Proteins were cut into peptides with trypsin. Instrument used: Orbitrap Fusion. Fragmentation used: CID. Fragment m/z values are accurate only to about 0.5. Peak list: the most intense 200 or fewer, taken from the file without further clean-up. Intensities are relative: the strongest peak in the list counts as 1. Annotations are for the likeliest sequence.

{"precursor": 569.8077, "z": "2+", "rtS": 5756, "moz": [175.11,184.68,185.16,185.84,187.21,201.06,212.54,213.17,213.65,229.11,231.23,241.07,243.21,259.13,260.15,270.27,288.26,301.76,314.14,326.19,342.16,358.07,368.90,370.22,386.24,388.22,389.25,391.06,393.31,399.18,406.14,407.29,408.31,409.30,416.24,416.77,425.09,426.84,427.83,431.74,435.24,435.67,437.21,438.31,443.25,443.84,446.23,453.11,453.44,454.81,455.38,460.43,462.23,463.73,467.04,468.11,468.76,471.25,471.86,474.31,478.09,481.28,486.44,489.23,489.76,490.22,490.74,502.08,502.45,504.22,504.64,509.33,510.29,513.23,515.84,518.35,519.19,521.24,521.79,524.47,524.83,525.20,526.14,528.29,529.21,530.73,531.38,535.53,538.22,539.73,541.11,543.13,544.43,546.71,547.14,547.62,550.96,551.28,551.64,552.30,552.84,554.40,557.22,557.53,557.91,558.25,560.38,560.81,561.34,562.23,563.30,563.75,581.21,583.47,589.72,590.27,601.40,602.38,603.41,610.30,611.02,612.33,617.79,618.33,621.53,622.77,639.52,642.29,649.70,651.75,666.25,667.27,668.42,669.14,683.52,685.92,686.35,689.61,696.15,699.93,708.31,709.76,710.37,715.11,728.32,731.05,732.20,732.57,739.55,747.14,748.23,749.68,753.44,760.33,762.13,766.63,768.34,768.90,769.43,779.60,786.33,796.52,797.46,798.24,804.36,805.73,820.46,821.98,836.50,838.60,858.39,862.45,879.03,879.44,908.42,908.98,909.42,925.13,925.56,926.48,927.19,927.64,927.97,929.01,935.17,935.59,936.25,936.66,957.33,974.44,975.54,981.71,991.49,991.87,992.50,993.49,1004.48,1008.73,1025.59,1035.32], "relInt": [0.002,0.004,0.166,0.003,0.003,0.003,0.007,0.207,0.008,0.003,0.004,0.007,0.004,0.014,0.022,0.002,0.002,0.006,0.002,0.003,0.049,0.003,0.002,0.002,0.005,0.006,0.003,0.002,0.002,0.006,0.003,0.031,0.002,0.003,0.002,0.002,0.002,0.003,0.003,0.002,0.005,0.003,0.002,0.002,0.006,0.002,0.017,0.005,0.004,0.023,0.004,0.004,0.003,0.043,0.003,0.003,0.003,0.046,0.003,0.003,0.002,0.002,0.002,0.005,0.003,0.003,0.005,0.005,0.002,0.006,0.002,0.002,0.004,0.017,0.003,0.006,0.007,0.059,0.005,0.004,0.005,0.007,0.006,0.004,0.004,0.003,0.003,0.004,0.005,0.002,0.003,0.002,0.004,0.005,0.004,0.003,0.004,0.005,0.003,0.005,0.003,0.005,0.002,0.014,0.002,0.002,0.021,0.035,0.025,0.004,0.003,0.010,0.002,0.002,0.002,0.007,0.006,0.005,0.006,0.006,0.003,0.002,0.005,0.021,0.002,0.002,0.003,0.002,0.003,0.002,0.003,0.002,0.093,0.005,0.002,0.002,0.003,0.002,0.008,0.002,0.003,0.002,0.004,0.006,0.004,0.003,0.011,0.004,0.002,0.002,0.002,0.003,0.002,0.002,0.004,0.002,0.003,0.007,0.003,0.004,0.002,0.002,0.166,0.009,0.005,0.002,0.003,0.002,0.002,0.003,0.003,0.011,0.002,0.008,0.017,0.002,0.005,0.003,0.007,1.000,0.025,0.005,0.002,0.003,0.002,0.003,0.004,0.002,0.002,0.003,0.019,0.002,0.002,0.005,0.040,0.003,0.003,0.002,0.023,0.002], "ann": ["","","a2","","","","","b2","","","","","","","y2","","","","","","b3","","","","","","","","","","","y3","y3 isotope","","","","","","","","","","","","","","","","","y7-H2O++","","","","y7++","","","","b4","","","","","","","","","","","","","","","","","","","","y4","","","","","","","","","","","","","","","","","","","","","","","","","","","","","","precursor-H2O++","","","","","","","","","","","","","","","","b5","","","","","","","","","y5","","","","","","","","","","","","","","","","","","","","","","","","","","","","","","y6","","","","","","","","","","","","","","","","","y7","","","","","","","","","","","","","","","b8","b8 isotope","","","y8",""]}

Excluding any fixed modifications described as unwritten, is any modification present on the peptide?
Nope.

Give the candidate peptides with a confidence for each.
LVEEFNFLK
Conf.: 0.99
Not ruled out: none in contention